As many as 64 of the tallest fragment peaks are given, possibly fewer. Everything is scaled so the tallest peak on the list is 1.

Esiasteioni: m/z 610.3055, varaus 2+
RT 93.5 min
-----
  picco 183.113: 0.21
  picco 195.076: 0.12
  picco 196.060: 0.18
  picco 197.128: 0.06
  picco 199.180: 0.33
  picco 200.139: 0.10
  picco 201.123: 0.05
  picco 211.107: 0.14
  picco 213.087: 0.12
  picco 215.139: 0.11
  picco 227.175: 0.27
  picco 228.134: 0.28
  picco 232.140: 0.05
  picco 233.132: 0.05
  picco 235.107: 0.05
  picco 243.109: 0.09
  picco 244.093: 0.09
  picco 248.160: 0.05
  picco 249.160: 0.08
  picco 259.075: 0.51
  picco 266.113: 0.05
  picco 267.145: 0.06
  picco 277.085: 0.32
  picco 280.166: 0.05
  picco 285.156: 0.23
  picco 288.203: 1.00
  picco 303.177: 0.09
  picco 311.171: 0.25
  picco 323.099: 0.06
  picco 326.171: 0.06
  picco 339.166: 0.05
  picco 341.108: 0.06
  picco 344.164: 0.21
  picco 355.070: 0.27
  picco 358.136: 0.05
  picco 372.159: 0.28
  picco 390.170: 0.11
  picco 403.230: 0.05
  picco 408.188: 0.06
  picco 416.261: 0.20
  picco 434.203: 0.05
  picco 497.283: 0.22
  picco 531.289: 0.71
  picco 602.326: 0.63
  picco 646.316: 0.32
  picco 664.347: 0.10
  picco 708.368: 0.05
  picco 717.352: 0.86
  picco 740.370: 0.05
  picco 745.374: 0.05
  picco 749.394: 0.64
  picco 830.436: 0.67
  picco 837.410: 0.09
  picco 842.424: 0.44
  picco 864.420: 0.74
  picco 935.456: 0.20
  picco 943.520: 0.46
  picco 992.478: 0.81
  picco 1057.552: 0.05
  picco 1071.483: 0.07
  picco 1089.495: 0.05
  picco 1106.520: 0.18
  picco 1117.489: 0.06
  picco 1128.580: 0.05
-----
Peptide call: LNGADFAGADLR [0.99]
Modified residues: none
Error: -2.3 ppm
Share of listed intensity explained: 44%
Bonds covered: 9 of 11
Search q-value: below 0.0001
Taxon: Chlorobaculum tepidum
Peak identities: y2 288.203 | y10 992.478 | y8 864.420 | y5 531.289 | y7 749.394 | y6 602.326 | b2 228.134 | b3 285.156 | y9 935.456 | y11 1106.520 | b2-NH3 211.107 | a2 200.139 | int(GAD) 244.093 | int(NGA) 243.109 | b3-H2O 267.145 | b4-NH3 339.166 | y3 403.230 | int(NGAD) 358.136 | y11-NH3 1089.495

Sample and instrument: Source organism: Chlorobaculum tepidum TLS. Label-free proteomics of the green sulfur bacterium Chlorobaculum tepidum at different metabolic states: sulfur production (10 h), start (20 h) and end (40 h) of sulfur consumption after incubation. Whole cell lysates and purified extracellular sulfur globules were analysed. The sample was digested using trypsin. Method used for fragmentation: HCD.